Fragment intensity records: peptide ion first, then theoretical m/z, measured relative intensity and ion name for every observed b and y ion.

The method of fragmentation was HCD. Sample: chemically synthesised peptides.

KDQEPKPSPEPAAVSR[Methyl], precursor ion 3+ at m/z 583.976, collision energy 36
	189.135|0.08 (y(1))
	244.129|0.06 (b(2))
	276.167|0.03 (y(2))
	307.685|0.26 (y(6)++)
	372.188|0.04 (b(3))
	375.235|0.05 (y(3))
	412.219|0.04 (b(7)++)
	420.732|0.09 (y(8)++)
	446.272|0.18 (y(4))
	455.735|0.03 (b(8)++)
	464.248|0.02 (y(9)++)
	501.230|0.12 (b(4))
	504.261|0.02 (b(9)++)
	512.775|0.05 (y(10)++)
	517.309|0.22 (y(5))
	568.783|0.04 (b(10)++)
	576.822|0.03 (y(11)++)
	598.283|0.04 (b(5))
	614.362|1.00 (y(6))
	625.349|0.06 (y(12)++)
	726.378|0.11 (b(6))
	743.405|0.08 (y(7))
	753.899|0.01 (y(14)++)
	811.413|0.06 (y(15)++)
	823.431|0.03 (b(7))
	840.457|0.31 (y(8))
	910.463|0.06 (b(8))
	927.489|0.09 (y(9))
	1024.542|0.30 (y(10))
	1136.558|0.05 (b(10))
	1152.637|0.01 (y(11))
	1249.690|0.03 (y(12))

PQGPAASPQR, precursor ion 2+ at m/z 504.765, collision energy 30
	175.119|0.03 (y(1))
	226.119|0.43 (b(2))
	283.140|0.14 (b(3))
	363.698|0.07 (y(7)++)
	392.209|0.02 (y(8)++)
	400.230|0.07 (y(3))
	456.238|0.04 (y(9)++)
	487.262|0.17 (y(4))
	522.267|0.02 (b(6))
	558.299|0.08 (y(5))
	629.337|0.04 (y(6))
	726.389|0.26 (y(7))
	783.411|1.00 (y(8))
	911.469|0.12 (y(9))

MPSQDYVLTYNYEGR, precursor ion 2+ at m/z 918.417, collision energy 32
	175.119|0.06 (y(1))
	229.101|0.12 (b(2))
	232.140|0.21 (y(2))
	316.133|0.17 (b(3))
	361.183|0.06 (y(3))
	444.191|0.07 (b(4))
	524.246|0.09 (y(4))
	559.218|0.16 (b(5))
	638.289|0.20 (y(5))
	722.281|0.07 (b(6))
	801.353|0.30 (y(6))
	804.370|0.02 (y(13)++)
	821.350|0.06 (b(7))
	852.897|0.08 (y(14)++)
	902.400|0.69 (y(7))
	934.434|0.01 (b(8))
	1015.484|1.00 (y(8))
	1114.553|0.53 (y(9))
	1277.616|0.42 (y(10))
	1392.643|0.36 (y(11))
	1520.702|0.11 (y(12))
	1607.734|0.26 (y(13))
	1704.786|0.04 (y(14))

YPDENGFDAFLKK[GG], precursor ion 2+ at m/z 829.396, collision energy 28
	261.123|0.09 (b(2))
	261.156|0.52 (y(1))
	376.150|0.13 (b(3))
	389.251|0.51 (y(2))
	502.335|0.22 (y(3))
	505.193|0.17 (b(4))
	619.236|0.11 (b(5))
	641.825|0.02 (y(10)++)
	649.403|0.16 (y(4))
	676.257|0.03 (b(6))
	699.322|0.06 (b(12)++)
	720.440|0.24 (y(5))
	747.865|1.00 (y(12)++)
	823.326|0.04 (b(7))
	835.467|0.20 (y(6))
	938.353|0.17 (b(8))
	982.536|0.10 (y(7))
	1009.390|0.08 (b(9))
	1039.557|0.27 (y(8))
	1153.600|0.24 (y(9))
	1156.458|0.12 (b(10))
	1269.542|0.15 (b(11))
	1282.643|0.10 (y(10))
	1397.637|0.33 (b(12))
	1494.722|0.04 (y(12))

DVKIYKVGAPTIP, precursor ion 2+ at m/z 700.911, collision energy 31
	116.071|1.00 (y(1))
	215.103|0.14 (b(2))
	229.155|0.21 (y(2))
	343.198|0.16 (b(3))
	427.255|0.14 (y(4))
	456.282|0.43 (b(4))
	473.274|0.04 (y(9)++)
	487.787|0.02 (b(9)++)
	529.816|0.08 (y(10)++)
	586.837|0.41 (b(11)++)
	593.863|0.07 (y(11)++)
	619.345|0.26 (b(5))
	643.379|0.20 (b(12)++)
	654.382|0.02 (y(7))
	747.440|0.08 (b(6))
	782.477|0.05 (y(8))
	846.508|0.19 (b(7))
	903.530|0.04 (b(8))
	945.540|0.19 (y(9))
	974.567|0.33 (b(9))
	1058.625|0.12 (y(10))
	1172.667|0.24 (b(11))
	1186.719|0.04 (y(11))
	1285.751|0.20 (b(12))

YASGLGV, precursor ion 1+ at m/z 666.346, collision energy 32
	118.086|0.05 (y(1))
	175.108|0.68 (y(2))
	235.108|1.00 (b(2))
	288.192|0.40 (y(3))
	322.140|0.34 (b(3))
	345.213|0.13 (y(4))
	379.161|0.63 (b(4))
	432.245|0.36 (y(5))
	492.245|0.42 (b(5))
	549.267|0.13 (b(6))

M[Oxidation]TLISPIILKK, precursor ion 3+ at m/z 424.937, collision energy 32
	147.113|0.19 (y(1))
	194.650|0.01 (y(3)++)
	249.090|0.41 (b(2))
	251.192|0.08 (y(4)++)
	275.208|0.51 (y(2))
	307.734|0.02 (y(5)++)
	356.260|0.49 (y(6)++)
	362.174|0.29 (b(3))
	388.292|0.52 (y(3))
	399.776|0.30 (y(7)++)
	456.318|0.07 (y(8)++)
	475.258|0.11 (b(4))
	501.376|1.00 (y(4))
	512.860|0.02 (y(9)++)
	562.291|0.20 (b(5))
	614.460|0.28 (y(5))
	659.343|0.04 (b(6))
	711.513|0.37 (y(6))
	772.427|0.01 (b(7))
	798.545|0.35 (y(7))
	911.629|0.09 (y(8))

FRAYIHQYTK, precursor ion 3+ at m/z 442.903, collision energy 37
	147.113|0.33 (y(1))
	248.160|0.29 (y(2))
	304.177|0.18 (b(2))
	338.674|0.09 (y(5)++)
	375.214|0.25 (b(3))
	394.714|0.42 (b(6)++)
	395.216|0.17 (y(6)++)
	411.224|0.12 (y(3))
	458.743|0.49 (b(7)++)
	538.277|0.83 (b(4))
	539.282|0.31 (y(4))
	540.275|0.07 (b(8)++)
	651.361|1.00 (b(5))
	676.341|0.09 (y(5))
	788.420|0.58 (b(6))
	789.425|0.24 (y(6))
	916.479|0.05 (b(7))

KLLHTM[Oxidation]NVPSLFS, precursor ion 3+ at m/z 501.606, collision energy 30
	106.050|0.60 (y(1))
	242.186|0.04 (b(2))
	253.118|0.54 (y(2))
	355.270|0.04 (b(3))
	370.710|0.01 (b(6)++)
	427.731|0.12 (b(7)++)
	477.266|1.00 (b(8)++)
	492.329|0.06 (b(4))
	525.792|0.20 (b(9)++)
	550.287|0.02 (y(5))
	569.308|0.71 (b(10)++)
	625.850|0.42 (b(11)++)
	699.384|0.04 (b(12)++)
	740.412|0.02 (b(6))
	854.455|0.06 (b(7))
	953.524|0.39 (b(8))
	1137.609|0.09 (b(10))
	1250.693|0.02 (b(11))

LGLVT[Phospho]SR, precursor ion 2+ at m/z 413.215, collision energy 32
	171.113|0.81 (b(2))
	175.119|0.44 (y(1))
	262.151|1.00 (y(2))
	271.620|0.07 (y(4)++)
	284.197|0.32 (b(3))
	328.162|0.25 (y(5)++)
	356.673|0.01 (y(6)++)
	443.165|0.18 (y(3))
	542.233|0.22 (y(4))
	655.317|0.20 (y(5))
	712.339|0.99 (y(6))

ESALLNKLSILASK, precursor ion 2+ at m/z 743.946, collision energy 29
	147.113|0.37 (y(1))
	234.145|0.65 (y(2))
	288.119|0.51 (b(3))
	305.182|0.43 (y(3))
	401.203|0.33 (b(4))
	418.266|0.24 (y(4))
	514.287|0.09 (b(5))
	531.350|0.08 (y(5))
	600.390|0.32 (y(11)++)
	618.382|0.37 (y(6))
	635.908|0.29 (y(12)++)
	679.424|0.34 (y(13)++)
	731.466|0.43 (y(7))
	859.561|0.25 (y(8))
	869.509|0.06 (b(8))
	956.541|0.10 (b(9))
	973.604|1.00 (y(9))
	1069.625|0.10 (b(10))
	1086.688|0.64 (y(10))
	1253.746|0.08 (b(12))

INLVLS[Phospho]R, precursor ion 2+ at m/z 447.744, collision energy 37
	175.119|0.38 (y(1))
	228.134|1.00 (b(2))
	341.218|0.10 (b(3))
	342.117|0.04 (y(2))